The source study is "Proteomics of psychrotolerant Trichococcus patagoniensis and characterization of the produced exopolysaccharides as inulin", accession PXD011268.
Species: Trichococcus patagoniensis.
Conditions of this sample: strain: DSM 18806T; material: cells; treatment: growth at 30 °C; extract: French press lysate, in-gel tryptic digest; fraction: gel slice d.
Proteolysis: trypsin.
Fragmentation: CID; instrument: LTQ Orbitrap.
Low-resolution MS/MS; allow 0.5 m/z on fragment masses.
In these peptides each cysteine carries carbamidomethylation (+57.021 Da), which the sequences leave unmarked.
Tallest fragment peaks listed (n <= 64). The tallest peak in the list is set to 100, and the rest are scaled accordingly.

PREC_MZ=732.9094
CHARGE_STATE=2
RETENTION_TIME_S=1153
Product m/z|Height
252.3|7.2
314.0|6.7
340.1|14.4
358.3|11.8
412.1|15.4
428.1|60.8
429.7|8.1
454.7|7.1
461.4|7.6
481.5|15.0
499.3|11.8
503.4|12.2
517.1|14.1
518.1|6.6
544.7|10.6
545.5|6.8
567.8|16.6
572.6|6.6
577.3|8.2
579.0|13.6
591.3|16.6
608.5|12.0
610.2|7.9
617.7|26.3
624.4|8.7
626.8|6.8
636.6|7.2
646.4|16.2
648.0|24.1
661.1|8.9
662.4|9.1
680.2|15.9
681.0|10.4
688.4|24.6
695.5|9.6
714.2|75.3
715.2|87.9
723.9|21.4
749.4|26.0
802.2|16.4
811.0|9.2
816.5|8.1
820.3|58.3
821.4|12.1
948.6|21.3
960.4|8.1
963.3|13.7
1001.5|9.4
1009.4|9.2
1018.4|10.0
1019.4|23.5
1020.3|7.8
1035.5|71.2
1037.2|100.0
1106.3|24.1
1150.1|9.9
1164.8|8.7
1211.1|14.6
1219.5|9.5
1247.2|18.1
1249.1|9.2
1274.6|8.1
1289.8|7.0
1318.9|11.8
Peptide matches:
1. SSALASKATGYPIAK [99%]
Elemental formula: C65H109N17O21
Monoisotopic mass: 1463.7984 Da
Precursor error: +4.0 ppm
Precursor neutral mass: 1463.804 Da
Order not shown by the fragments: S1-A3, A14-K15
Identified fragments: 428.1 [y4], 591.3 [y5], 648.0 [y6], 749.4 [y7], 820.3 [y8], 948.6 [y9], 1035.5 [y10], 1106.3 [y11], 1219.5 [y12], 610.2 [y12++], 517.1 [b6], 1037.2 [b11], 567.8 [b12++], 624.4 [b13++], 314.0 [y3-NH3], 802.2 [y8-H2O], 1018.4 [y10-NH3], 636.6 [y13-H2O++], 412.1 [b5-H2O], 499.3 [b6-H2O], 1019.4 [b11-H2O], 723.9 [p-H2O++], 821.4 [y8 isotope]